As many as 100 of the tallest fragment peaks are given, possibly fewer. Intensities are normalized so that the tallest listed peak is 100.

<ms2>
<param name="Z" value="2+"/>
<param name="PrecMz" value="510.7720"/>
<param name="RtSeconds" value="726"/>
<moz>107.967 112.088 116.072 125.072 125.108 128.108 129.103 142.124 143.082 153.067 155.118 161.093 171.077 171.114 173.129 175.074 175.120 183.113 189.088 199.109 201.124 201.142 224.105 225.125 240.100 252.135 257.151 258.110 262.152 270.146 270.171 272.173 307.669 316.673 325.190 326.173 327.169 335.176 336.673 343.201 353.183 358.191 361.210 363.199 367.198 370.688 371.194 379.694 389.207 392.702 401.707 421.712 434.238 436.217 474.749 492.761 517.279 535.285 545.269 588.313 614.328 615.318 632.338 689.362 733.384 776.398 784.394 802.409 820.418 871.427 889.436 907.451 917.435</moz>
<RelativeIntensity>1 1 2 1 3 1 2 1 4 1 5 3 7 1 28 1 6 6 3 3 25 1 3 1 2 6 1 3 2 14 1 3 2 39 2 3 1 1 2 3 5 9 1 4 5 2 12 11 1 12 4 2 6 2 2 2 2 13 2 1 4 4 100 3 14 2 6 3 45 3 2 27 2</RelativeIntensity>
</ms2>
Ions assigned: 112.088 Imm-R-NH3, 161.093 int ST-CO, 171.077 int ST-H2O, 171.114 int TP-CO, 173.129 a2+, 175.074 int SS, 175.120 y1+, 183.113 b2-H2O+, 189.088 int ST, 199.109 int TP, 201.124 b2+, 262.152 y2+, 270.146 b3-H2O+, 307.669 y6-H2O++, 316.673 y6++, 358.191 y7-H2O++, 361.210 a4+, 363.199 y3+, 367.198 y7++, 371.194 b4-H2O+, 389.207 b4+, 401.707 y8-H2O++, 434.238 y4+, 517.279 y5-H2O+, 535.285 y5+, 614.328 y6-H2O+, 615.318 y6-NH3+, 632.338 y6+, 733.384 y7+, 802.409 y8-H2O+, 820.418 y8+, 889.436 y9-H2O+, 907.451 y9+
Call: LSSTPTATSR (prob. 0.99)
Monoisotopic mass: 1019.5247 Da | Explained intensity: 78% | Bond coverage: 9 of 9 | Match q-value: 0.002 | Organism: Mus musculus | Order taken from the database: none

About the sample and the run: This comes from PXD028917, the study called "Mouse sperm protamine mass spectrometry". The material is from Mus musculus. Sample conditions: material: sperm; extract: acid-extracted protein, gel band of protamine 1 and 2. The sample was digested using trypsin. Instrument for these spectra: Q Exactive.